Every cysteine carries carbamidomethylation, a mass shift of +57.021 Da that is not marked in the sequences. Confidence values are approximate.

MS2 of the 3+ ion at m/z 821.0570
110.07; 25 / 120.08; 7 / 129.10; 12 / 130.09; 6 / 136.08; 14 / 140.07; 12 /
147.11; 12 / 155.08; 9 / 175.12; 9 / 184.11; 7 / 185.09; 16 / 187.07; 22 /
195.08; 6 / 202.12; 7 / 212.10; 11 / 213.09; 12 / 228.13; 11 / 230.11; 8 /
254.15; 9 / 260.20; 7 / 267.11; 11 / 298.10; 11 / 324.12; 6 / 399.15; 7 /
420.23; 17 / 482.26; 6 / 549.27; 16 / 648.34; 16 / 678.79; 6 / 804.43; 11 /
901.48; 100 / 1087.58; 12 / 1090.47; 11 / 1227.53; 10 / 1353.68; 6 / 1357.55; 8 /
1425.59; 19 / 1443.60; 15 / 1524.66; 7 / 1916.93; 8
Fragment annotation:
110.07: imm H
129.10: y1-H2O
130.09: y1-NH3
136.08: imm Y
147.11: y1
155.08: internal PG
187.07: internal EG
202.12: a2
212.10: b2-H2O
213.09: b2-NH3
230.11: b2
254.15: internal VPG
260.20: y2
267.11: internal EH
399.15: b4-NH3
420.23: y3
482.26: internal PGVVE
549.27: y4
648.34: y5
678.79: b12-H2O++
804.43: y7
901.48: y8
1087.58: y10
1090.47: b10-H2O
1227.53: b11-H2O
1353.68: y12
1357.55: b12-NH3
1443.60: b13-H2O
1916.93: y17
Best hit: QTEGEYSALEHESVPGVVECLK [99%]
Modifications: only the fixed ones
Formula: C105H165N27O39S
Mass error: +0.5 ppm
Intensity explained: 79%
Residues the ladder does not order: Q1-T2, E3-E5, Y6-E10, H11-E12, S13-V14, G16-V17

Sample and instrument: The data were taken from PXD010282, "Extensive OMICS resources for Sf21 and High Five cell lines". Species in the dataset: Spodoptera frugiperda and Trichoplusia ni. Recorded for this sample: strain: Sf21; material: cells; extract: tryptic peptides, high pH reversed-phase prefractionated; method: MaxQuant Andromeda peak list, HCD FTMS. Protease for the digest: trypsin. These are deconvoluted peaks, so an ion of higher charge, the precursor included, can appear at its 1+ m/z.